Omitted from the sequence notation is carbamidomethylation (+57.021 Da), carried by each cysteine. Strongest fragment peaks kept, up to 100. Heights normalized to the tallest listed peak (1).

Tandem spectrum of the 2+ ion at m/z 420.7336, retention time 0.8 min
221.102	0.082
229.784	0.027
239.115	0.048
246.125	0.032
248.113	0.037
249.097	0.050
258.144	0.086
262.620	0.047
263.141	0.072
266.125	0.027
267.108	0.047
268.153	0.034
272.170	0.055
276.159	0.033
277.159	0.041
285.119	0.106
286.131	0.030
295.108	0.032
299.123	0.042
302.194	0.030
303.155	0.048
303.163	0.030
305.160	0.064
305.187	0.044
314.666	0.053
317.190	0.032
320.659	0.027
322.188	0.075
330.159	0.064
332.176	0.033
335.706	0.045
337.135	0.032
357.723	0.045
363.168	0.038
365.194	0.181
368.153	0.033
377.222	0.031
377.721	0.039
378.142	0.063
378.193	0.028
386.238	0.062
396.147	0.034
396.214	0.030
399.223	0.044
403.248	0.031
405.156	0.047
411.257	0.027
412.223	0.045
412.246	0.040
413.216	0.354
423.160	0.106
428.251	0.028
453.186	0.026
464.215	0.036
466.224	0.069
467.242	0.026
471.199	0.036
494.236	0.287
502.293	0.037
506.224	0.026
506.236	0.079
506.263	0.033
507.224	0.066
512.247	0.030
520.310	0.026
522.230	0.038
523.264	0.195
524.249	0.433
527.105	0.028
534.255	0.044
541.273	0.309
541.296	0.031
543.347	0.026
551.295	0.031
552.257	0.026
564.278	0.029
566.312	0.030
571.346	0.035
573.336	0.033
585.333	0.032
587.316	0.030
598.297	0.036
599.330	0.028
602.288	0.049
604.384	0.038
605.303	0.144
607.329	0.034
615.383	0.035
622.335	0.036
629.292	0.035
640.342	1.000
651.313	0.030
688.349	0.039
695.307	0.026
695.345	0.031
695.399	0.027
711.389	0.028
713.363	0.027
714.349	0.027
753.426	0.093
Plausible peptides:
  SLVQHEK, probability 95%
Mods: none | Chemical formula: C36H61N11O12 | Monoisotopic mass: 839.4501 Da | Precursor error: +3.0 ppm | Bond coverage: 5 of 6 | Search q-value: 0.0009 | Order taken from the database: E6-K7
Matched peaks: y5 (640.342), y4-NH3 (524.249), y3 (413.216), y4 (541.273), int. VQHE (494.236), y4-H2O (523.264), int. VQH (365.194), y6 (753.426), y2-H2O (258.144), p-NH3++ (412.223), y5-H2O (622.335), y2 (276.159), y6++ (377.222), b4 (428.251)

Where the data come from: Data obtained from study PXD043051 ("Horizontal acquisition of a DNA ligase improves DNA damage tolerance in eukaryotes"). Sample from Adineta vaga. Conditions of this sample: material: whole animal soluble protein extract. Enzyme: trypsin. The mass spectrometer was timsTOF Pro.